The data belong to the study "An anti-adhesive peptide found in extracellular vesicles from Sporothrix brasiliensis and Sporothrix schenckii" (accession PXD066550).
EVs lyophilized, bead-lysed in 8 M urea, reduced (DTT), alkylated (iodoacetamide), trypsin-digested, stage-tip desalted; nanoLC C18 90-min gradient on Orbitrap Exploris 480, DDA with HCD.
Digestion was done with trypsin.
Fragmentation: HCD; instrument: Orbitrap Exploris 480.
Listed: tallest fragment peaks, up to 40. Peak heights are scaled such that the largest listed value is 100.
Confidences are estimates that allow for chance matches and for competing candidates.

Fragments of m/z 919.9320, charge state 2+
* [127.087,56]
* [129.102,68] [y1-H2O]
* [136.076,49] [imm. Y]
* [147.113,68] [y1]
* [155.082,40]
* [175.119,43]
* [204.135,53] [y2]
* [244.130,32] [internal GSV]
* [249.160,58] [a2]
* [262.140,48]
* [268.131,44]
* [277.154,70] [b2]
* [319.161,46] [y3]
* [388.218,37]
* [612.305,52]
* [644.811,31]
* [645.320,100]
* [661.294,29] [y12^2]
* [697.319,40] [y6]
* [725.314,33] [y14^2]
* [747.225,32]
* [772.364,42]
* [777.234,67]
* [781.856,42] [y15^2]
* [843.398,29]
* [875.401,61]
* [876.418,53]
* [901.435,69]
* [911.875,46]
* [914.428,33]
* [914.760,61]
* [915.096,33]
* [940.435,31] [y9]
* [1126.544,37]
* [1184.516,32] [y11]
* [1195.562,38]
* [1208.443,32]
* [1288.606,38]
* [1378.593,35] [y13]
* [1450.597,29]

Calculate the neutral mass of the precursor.
1837.849 Da = 2 × (m/z − 1.00728).

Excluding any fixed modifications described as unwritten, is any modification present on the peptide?
Negative.

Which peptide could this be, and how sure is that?
YIIAGHEDGSVSQYDGK [0.99]

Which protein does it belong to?
Eukaryotic translation initiation factor 3 subunit I (TIF34, A0ABP0C590, Sporothrix eucalyptigena), residues 161 to 177; number of other genes with the same peptide: 1.

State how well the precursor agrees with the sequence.
By calculation the m/z is 919.9314, which means an error of +0.6 ppm.

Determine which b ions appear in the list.
b2.

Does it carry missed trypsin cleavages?
The peptide contains none.